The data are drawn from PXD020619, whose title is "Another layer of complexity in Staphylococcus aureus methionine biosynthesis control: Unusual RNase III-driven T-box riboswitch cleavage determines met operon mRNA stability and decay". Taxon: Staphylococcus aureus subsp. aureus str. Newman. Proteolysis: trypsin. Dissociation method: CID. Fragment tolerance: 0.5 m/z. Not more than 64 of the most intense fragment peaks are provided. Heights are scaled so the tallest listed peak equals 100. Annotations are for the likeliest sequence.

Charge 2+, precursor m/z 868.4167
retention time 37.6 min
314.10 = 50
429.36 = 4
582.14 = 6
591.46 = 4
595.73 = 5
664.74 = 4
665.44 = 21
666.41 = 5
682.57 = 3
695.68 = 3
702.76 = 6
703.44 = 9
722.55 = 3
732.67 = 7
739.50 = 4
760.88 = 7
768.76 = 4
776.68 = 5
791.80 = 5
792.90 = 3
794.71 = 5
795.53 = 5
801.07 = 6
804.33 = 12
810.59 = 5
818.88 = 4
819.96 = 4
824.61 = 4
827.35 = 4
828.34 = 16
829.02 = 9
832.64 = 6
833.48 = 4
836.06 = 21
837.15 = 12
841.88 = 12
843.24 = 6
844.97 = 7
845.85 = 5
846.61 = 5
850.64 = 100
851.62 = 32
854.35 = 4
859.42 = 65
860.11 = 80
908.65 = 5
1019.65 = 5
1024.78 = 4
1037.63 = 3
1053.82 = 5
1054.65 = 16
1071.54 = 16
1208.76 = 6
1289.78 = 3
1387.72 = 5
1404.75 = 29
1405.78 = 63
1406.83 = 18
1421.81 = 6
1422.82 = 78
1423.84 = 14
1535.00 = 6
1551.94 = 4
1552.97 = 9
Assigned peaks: 314.10 [y2 +ER(+10.01)] | 429.36 [y3 +D] | 665.44 [y5 +HV] | 1037.63 [y8 +ENE] | 760.88 [y12(2+)] | 804.33 [y13(2+) +S] | 828.34 [b7] | 1071.54 [b9 +NE] | 1208.76 [b10 +H] | 1422.82 [b12 +VD] | 682.57 [b6-17] | 810.59 [b7-18] | 1054.65 [b9-17] | 1289.78 [b11-18] | 1404.75 [b12-18] | 1405.78 [b12-17] | 859.42 [precursor-18(2+)] | 666.41 [y5 isotope] | 1406.83 [b12-17 isotope] | 1423.84 [b12 isotope]
Peptide call: QSGIFR(+10.01)ENEHVDER(+10.01) (secure)
Precursor mass error: -0.0 ppm | Intensity explained: 49% | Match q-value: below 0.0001 | Organism: Staphylococcus aureus | Measured neutral mass: 1734.819 Da | Order not fixed by the main ion series: G3-R6, N8-E9, E13-R14